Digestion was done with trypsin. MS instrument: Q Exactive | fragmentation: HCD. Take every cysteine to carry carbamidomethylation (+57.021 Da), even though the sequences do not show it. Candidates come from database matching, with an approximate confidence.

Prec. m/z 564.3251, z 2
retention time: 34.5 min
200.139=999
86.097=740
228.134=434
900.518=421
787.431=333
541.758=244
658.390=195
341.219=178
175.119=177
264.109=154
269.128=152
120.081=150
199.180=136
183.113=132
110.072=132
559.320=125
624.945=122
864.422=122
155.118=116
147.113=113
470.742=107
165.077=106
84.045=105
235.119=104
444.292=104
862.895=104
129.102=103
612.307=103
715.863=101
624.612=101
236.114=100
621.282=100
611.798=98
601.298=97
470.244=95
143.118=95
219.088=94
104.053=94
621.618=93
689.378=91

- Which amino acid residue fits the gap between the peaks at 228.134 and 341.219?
  The observed gap, 113.085, agrees with the residue mass of leucine or isoleucine (L/I), 113.084.

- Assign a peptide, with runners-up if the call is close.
  NLLEVNGQLK, 0.99

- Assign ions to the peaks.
    147.113 y1 +K
  559.320 y5
  658.390 y6 +V
  787.431 y7 +E
  900.518 y8 +L
  228.134 b2 +NL
  341.219 b3 +L
  129.102 y1-H2O
  200.139 a2
  84.045 imm(E-H2O)
  86.097 imm(L/I)

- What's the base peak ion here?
  m/z 200.139 is a2: the first 2 residues (NL), charge 1+, minus CO.